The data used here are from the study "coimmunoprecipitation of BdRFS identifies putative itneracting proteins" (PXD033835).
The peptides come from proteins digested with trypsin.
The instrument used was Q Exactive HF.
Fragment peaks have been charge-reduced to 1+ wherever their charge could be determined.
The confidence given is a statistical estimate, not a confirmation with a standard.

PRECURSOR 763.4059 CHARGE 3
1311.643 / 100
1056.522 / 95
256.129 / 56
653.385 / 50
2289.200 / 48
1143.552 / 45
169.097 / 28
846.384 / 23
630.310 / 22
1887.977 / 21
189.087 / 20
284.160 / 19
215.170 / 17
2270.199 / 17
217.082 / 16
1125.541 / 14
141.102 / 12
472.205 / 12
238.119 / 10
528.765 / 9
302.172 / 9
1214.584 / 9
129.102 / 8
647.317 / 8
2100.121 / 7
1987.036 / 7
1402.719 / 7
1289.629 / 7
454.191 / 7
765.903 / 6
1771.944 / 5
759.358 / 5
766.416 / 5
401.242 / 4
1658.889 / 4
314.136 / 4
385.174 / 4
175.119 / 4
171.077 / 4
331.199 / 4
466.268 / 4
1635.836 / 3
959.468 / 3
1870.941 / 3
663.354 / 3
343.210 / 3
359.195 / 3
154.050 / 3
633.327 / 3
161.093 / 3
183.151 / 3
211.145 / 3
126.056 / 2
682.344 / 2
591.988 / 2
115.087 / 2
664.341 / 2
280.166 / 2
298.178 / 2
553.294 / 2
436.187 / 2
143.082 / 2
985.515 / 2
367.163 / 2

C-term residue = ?
R, that is, arginine.

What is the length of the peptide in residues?
21 residues.

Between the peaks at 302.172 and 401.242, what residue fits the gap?
The distance between the peaks is 99.070, which fits the residue mass of valine (V), 99.068.

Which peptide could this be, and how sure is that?
STLVDNKKIASESFDGPRPAR (confident)

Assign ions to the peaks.
  653.385 y6
  630.310 b6
  1887.977 y17
  189.087 b2
  284.160 b3-H2O
  302.172 b3
  2100.121 y19
  1987.036 y18
  1402.719 y13
  1289.629 y12
  765.903 y14^2
  401.242 b4
  1658.889 y15
  175.119 y1
  171.077 b2-H2O
  1635.836 b15
  1870.941 y17-NH3
  343.210 y3
  161.093 a2
  985.515 y18-NH3^2

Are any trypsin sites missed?
The peptide has 2, after K7 and K8.

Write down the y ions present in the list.
y1, y3, y6, y12, y13, y14, y15, y17, y18 and y19.

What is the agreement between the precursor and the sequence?
The error is +1.7 ppm, given a calculated m/z of 763.4046.